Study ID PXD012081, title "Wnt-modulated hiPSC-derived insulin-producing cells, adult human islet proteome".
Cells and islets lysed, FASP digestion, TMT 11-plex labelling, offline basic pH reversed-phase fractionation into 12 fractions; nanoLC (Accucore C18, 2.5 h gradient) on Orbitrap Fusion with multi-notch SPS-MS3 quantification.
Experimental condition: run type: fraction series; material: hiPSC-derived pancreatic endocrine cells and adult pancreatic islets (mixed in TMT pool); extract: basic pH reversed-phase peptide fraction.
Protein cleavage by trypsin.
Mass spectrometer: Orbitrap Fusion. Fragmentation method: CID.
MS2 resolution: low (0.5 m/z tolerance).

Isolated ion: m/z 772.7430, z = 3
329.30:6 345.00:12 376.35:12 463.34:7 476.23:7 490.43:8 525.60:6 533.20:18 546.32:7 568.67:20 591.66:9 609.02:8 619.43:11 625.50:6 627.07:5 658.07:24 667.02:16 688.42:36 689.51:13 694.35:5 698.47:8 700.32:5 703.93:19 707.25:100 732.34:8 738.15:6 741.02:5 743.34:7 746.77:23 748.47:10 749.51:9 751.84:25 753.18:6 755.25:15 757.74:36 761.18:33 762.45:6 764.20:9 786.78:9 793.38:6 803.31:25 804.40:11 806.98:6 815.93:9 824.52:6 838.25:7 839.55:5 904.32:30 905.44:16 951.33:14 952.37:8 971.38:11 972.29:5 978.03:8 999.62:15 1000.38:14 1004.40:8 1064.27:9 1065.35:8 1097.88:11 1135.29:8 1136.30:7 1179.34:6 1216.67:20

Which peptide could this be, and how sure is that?
[+229.1629]-YSDVSGLLANYTDPQSK[+229.1629] (0.99)

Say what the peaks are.
b11(2+) 707.25; b12(2+) 757.74; y4 688.42; y6 904.32; y5 803.31; b9(2+) 568.67; b8(2+) 533.20; y6 isotope 905.44; b7 951.33; y4 isotope 689.51; y1 376.35; y5 isotope 804.40; b16(2+) 971.38; b12-H2O(2+) 748.47; y8(2+) 591.66; b8 1064.27; b7 isotope 952.37; b6 838.25; y2 463.34; b10(2+) 625.50; b4 694.35